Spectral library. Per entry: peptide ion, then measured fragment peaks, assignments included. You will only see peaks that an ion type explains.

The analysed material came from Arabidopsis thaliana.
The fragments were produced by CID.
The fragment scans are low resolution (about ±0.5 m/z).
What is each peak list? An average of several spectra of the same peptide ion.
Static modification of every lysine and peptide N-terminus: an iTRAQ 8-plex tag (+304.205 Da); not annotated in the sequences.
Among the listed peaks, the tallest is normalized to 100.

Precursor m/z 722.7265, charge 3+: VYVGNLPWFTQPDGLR
(404.4, 9) b1
(476.0, 58) b6^2+
(557.3, 100) y5
(558.3, 27) y5 M+1
(608.9, 48) y10^2+
(617.6, 15) b8^2+
(665.6, 12) y11^2+
(685.3, 10) y6
(691.0, 56) b9^2+
(732.7, 33) b10-H2O^2+
(786.5, 24) y7
(796.4, 14) b11-H2O^2+
(805.6, 45) b11^2+
(950.6, 63) b6
(951.5, 33) b6 M+1
(996.8, 15) b15^2+
(1216.7, 21) y10
(1217.7, 14) y10 M+1
(1233.8, 9) b8
Probability correct: 99%

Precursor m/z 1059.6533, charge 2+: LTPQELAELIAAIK
(519.4, 38) b2
(1186.7, 32) b8
(1299.7, 43) b9
(1300.8, 19) b9 M+1
(1412.9, 63) b10
(1485.8, 18) y11-NH3
(1555.0, 58) b12
(1600.0, 100) y12
(1601.1, 69) y12 M+1
(1668.1, 56) b13
(1669.0, 65) b13 M+1
(1701.0, 58) y13
(1702.1, 36) y13 M+1
Probability correct: 99%

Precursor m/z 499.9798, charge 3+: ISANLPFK
(345.8, 6) b4^2+
(348.2, 80) y3^2+
(402.4, 100) b5^2+
(404.7, 5) y4^2+
(418.3, 6) b1
(451.1, 19) b6^2+
(524.3, 2) b7^2+
(598.4, 10) y2
(599.5, 1) y2 M+1
(690.4, 32) b4
(691.4, 5) b4 M+1
(695.4, 75) y3
(696.5, 15) y3 M+1
(803.4, 39) b5
(804.5, 7) b5 M+1
Probability correct: 99%

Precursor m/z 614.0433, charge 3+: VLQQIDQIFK
(387.2, 12) b4^2+
(404.3, 14) b1
(443.8, 8) b5^2+
(451.4, 51) y1
(452.3, 8) y1 M+1
(556.2, 6) b7-H2O^2+
(565.5, 14) b7^2+
(598.4, 100) y2
(599.4, 26) y2 M+1
(621.8, 21) b8^2+
(695.3, 7) b9^2+
(773.5, 14) b4
(886.5, 8) b5
Probability correct: 99%